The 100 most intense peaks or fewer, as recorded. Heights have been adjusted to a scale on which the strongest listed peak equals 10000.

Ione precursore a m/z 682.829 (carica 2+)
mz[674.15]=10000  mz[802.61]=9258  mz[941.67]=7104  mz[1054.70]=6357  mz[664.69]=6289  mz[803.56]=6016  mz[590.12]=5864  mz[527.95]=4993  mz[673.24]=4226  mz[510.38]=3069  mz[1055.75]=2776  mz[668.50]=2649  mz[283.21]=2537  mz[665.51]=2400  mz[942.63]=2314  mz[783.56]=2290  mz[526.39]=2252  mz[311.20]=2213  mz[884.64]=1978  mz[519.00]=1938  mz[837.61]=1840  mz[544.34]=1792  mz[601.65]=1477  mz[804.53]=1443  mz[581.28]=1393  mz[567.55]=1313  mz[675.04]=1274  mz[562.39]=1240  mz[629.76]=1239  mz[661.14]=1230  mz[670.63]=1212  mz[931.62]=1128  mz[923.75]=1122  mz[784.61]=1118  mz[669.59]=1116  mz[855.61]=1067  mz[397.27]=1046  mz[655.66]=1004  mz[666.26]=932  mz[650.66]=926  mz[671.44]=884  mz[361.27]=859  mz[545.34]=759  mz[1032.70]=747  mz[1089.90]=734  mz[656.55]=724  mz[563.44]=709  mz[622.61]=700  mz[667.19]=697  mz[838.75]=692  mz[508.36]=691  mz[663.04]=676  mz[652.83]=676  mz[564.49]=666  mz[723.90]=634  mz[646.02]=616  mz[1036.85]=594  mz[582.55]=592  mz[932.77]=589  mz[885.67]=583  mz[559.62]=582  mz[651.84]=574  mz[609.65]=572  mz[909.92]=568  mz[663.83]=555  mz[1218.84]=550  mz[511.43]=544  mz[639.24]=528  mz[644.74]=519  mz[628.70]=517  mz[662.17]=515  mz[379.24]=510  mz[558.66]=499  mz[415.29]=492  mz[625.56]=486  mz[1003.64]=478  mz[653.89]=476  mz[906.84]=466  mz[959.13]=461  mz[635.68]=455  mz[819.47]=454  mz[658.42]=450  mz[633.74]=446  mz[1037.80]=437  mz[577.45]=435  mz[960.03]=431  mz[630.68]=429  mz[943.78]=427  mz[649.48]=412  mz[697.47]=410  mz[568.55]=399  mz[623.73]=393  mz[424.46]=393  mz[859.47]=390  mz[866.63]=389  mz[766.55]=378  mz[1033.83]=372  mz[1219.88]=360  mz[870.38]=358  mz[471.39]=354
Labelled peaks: 510.38 y4, 581.28 y5, 668.50 y6, 783.56 y7, 884.64 y8, 941.67 y9, 1054.70 y10, 527.95 y10^2, 601.65 y11^2, 311.20 b2, 424.46 b3, 582.55 b5, 697.47 b6, 855.61 b8, 1218.84 b11, 866.63 y8-18, 837.61 b8-18, 283.21 a2, 674.15 parent-18^2, 511.43 y4 isotope, 669.59 y6 isotope, 838.75 b8-18 isotope, 885.67 y8 isotope, 942.63 y9 isotope, 1055.75 y10 isotope, 1219.88 b11 isotope
Best candidate: YFLGTDSAPHEK
Confidence: 0.99
Modifications: none | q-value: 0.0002 | Observed mass: 1363.643 Da | Order not shown by the fragments: P9-E11

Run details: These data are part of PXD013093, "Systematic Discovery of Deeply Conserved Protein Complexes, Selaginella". Species sampled: Selaginella moellendorffii. Sample details: run type: fraction series; material: green tissue; extract: native protein extract, size exclusion chromatography; fraction: SEC fraction 23. The protease here was trypsin. Acquisition was done on Orbitrap Fusion Lumos. Expect fragment mass errors of up to 0.5 m/z.